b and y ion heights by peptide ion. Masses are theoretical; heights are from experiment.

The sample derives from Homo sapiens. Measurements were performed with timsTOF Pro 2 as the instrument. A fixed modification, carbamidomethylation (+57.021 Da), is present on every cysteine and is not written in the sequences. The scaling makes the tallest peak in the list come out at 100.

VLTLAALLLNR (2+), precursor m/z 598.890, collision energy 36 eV
289.162/17% y2
402.246/49% y3
498.329/35% b5
515.330/83% y4
628.414/49% y5
699.451/64% y6
770.488/100% y7
883.572/49% y8
984.620/50% y9
1097.704/76% y10

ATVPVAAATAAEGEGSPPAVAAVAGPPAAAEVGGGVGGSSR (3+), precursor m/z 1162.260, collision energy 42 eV
369.213/22% b4
406.204/40% y4
463.226/41% y5
468.282/36% b5
562.294/42% y6
610.356/27% b7
619.316/35% y7
676.337/33% y8
681.393/18% b8
684.847/100% y16 2+
733.359/39% y9
748.876/49% y18 2+
798.410/55% y19 2+
832.427/47% y10
924.515/20% b11
961.470/39% y11
1032.507/56% y12
1051.553/33% y25 2+
1053.557/33% b12
1188.101/42% y28 2+
1216.612/29% y29 2+
1239.622/32% b14
1271.634/6% y15
1368.687/36% y16
1383.675/6% b16
1425.708/6% y17
1648.818/31% b19

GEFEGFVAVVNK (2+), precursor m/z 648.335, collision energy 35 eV
261.156/68% y2
360.224/86% y3
459.293/100% y4
463.182/65% b4
530.330/93% y5
629.398/83% y6
776.466/50% y7
833.488/74% y8
837.378/25% b8
936.446/80% b9
962.531/26% y9

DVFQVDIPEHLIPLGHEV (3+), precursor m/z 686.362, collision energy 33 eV
384.188/90% y3
490.230/37% b4
651.346/50% y6
734.893/62% y13 2+
764.430/57% y7
784.428/97% y14 2+
848.457/55% y15 2+
877.514/100% y8
921.991/91% y16 2+
1014.573/38% y9
1043.504/57% b9
1240.668/24% y11

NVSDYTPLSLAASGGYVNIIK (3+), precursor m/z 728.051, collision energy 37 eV
260.197/100% y2
373.281/46% y3
416.178/92% b4
487.324/66% y4
586.392/54% y5
680.289/61% b6
749.456/54% y6
806.477/31% y7
863.499/60% y8
950.531/95% y9
977.457/67% b9
1021.568/27% y10
1092.605/52% y11
1161.579/9% b11
1205.689/79% y12